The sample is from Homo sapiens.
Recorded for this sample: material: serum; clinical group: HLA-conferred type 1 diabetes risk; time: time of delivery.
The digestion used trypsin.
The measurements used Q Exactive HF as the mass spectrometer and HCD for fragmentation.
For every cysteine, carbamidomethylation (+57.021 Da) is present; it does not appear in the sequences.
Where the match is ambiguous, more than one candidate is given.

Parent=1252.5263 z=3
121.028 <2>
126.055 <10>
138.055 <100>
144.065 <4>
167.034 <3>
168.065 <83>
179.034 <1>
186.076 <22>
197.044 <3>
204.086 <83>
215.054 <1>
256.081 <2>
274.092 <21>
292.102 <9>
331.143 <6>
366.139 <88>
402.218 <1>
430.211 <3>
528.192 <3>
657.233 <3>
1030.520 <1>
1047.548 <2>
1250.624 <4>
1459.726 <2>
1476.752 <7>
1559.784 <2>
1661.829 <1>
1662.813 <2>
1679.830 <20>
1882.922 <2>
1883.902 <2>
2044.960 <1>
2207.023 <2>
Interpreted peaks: nothing assigned
Putative peptide: unknown
Precursor neutral mass: 3754.557 Da